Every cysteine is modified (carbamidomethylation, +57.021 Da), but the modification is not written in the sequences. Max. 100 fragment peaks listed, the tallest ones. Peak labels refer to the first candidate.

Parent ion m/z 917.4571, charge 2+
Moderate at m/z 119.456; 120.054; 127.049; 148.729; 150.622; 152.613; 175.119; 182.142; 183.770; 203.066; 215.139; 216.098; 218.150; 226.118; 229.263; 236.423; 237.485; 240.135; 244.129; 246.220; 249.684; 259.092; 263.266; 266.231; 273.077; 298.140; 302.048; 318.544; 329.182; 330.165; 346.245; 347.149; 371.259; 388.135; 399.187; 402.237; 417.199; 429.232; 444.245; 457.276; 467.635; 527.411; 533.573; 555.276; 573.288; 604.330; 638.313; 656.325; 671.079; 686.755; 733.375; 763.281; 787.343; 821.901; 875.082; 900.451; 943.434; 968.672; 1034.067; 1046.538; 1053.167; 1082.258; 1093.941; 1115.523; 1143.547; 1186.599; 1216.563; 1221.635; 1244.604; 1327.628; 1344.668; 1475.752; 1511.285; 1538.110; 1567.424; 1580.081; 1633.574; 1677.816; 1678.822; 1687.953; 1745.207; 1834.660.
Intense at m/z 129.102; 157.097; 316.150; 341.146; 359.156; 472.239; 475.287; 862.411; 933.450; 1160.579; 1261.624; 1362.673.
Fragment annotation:
  218.150 y2
  346.245 y3
  475.287 y4
  604.330 y5
  733.375 y6
  862.411 y7
  933.450 y8
  1046.538 y9
  1160.579 y10
  1261.624 y11
  1362.673 y12
  1475.752 y13
  1677.816 y15
  157.097 b1
  244.129 b2
  359.156 b3
  472.239 b4
  573.288 b5
  457.276 y4-H2O
  1143.547 y10-NH3
  1244.604 y11-NH3
  1344.668 y12-H2O
  226.118 b2-H2O
  341.146 b3-H2O
  555.276 b5-H2O
  656.325 b6-H2O
  129.102 a1
  444.245 a4
  203.066 internal SD
  215.139 internal LT
  216.098 internal TN
  259.092 internal EE
  298.140 internal SDL-H2O
  316.150 internal SDL
  329.182 internal TNL
  330.165 internal DLT
  388.135 internal EEE
  417.199 internal SDLT
  1678.822 y15 isotope
Sequence: [Carbamyl]-ISDLTTNLAEEEEKAK, probability 99%
Elemental formula: C76H128N20O32
Theoretical neutral mass: 1832.9004 Da
Explained intensity: 72%
Backbone bonds with an ion: 14 of 15
Precursor neutral mass: 1832.900 Da
Order not fixed by the main ion series: A15-K16

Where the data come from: The origin of the sample is Homo sapiens. Digested with trypsin. Peptide fragmentation: HCD.